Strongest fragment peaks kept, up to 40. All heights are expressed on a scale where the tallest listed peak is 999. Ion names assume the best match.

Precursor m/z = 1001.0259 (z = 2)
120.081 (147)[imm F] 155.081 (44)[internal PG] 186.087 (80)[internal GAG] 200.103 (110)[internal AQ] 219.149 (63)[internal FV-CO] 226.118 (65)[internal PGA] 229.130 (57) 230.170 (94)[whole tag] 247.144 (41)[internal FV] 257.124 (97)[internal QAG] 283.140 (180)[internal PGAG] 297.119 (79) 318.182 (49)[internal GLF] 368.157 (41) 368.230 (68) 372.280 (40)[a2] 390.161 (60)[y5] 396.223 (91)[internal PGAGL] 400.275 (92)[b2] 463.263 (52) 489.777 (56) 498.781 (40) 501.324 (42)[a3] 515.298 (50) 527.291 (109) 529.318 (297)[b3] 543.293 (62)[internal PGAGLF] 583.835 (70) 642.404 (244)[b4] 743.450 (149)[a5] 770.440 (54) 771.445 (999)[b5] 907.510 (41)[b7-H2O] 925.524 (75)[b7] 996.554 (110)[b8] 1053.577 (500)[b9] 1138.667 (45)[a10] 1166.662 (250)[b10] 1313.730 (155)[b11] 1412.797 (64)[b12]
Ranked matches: {"[+229.1629]-GLELEPGAGLFVAQAGGAD": "99%"}
Elemental formula: C86[13C]4H142N21[15N]O29
Precursor error: -2.3 ppm
Cleavages seen: 11 of 18
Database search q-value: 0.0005
Protein: Collagen alpha-1(XVIII) chain (COL18A1, P39060)
Species: Homo sapiens
Precursor neutral mass: 2000.037 Da
Peptide ends: one end was not made by the enzyme
Order not shown by the fragments: G1-L2, P6-G7, A13-Q14, A15-D19

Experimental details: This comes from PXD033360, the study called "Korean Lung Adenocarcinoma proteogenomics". The sample material stems from Homo sapiens. Digestion: trypsin. Setup: Q Exactive, HCD.